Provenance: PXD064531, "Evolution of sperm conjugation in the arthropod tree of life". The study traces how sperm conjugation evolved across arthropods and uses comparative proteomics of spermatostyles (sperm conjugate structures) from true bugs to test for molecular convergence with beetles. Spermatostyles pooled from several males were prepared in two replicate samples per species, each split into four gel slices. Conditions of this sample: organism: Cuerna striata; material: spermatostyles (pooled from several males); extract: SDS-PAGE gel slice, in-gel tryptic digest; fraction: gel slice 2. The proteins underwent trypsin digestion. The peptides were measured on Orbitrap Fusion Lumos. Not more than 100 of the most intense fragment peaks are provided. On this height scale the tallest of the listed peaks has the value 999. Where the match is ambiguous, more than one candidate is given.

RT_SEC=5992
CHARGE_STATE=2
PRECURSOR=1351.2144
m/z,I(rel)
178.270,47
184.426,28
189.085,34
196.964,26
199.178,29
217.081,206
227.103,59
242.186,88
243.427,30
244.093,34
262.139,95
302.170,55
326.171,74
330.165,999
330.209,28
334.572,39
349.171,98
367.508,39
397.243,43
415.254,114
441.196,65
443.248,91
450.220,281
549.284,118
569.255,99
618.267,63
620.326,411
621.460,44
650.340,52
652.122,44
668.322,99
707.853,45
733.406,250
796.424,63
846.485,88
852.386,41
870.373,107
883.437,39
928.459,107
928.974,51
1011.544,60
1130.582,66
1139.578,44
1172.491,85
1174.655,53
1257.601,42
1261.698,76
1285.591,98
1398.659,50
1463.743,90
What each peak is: a2 189.085, b2 217.081, PE internal 227.103, IK internal 242.186, DQ internal 244.093, y2 262.139, a3 302.170, PEV internal 326.171, b3 330.165, y3 349.171, a4 415.254, PEVD internal 441.196, b4 443.248, y4 450.220, y5 549.284, PEVDQ internal 569.255, y6 620.326, PEVDQV internal 668.322, y7 733.406, y8 846.485, b17++ 928.459, b9 1011.544, b10 1139.578, y11 1174.655, y12 1261.698, y14 1463.743
Top hit: TDLIKPEVDQVSDSTNLIIAVTSDK
Probability: 99%
Calculated mass: 2700.4069 Da; Precursor error: +2.7 ppm; Order not fixed by the main ion series: T1-D2, K5-D9, S12-D13, T15-L17, D24-K25